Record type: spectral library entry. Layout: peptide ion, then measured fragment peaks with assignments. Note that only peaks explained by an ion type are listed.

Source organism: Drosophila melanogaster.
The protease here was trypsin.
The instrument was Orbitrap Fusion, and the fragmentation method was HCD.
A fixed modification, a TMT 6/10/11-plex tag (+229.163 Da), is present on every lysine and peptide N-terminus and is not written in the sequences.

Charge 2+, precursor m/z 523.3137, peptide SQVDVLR
158.092	8	y_1-17
175.119	49	y_1
185.165	3	int VL-28
213.160	2	int VL
215.102	2	int VD
230.170	37	tag ion
271.176	10	y_2-17
288.203	4	y_2
317.202	8	b_1
387.271	48	y_3
417.265	3	a_2
445.260	16	b_2
485.271	3	y_4-17
502.298	4	y_4
514.307	3	parent-18^2+
516.334	4	a_3
544.329	9	b_3
601.367	3	y_5
659.356	100	b_4
729.425	4	y_6
730.429	5	a_5
758.424	30	b_5
871.508	6	b_6
Reliability: very strong

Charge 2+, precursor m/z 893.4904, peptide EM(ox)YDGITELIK
230.170	51	tag ion
331.218	19	a_1
344.181	2	int ITE
359.213	25	b_1
376.276	47	y_1
442.250	9	b_2-64
489.360	17	y_2
506.248	4	b_2
602.444	17	y_3
605.314	5	b_3-64
641.317	2	a_3
720.341	41	b_4-64
731.487	10	y_4
777.362	13	b_5-64
784.339	7	b_4
832.535	17	y_5
841.361	4	b_5
861.491	100	parent-64^2+
890.446	13	b_6-64
926.450	2	a_6
945.619	3	y_6
954.445	3	b_6
991.494	6	b_7-64
1002.640	25	y_7
1117.667	5	y_8
1120.536	16	b_8-64
1184.535	4	b_8
1233.621	12	b_9-64
1280.731	4	y_9
1297.619	2	b_9
1346.704	6	b_10-64
1363.769	5	y_10-64
Reliability: very strong

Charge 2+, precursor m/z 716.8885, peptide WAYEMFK
120.081	2	immonium F
136.076	2	immonium Y
159.092	1	immonium W
207.113	2	int AY-28
230.170	100	tag ion
235.108	2	int AY
293.113	2	int YE
364.150	4	int AYE
376.275	30	y_1
388.254	15	a_1
416.249	30	b_1
459.292	6	a_2
487.286	26	b_2
523.344	18	y_2
622.355	6	a_3
650.350	15	b_3
654.385	21	y_3
751.398	6	a_4
765.417	2	y_4-18
779.392	31	b_4
783.427	14	y_4
882.439	3	a_5
910.433	13	b_5
946.490	15	y_5
1017.527	19	y_6
1029.506	3	a_6
1057.501	5	b_6
Reliability: very strong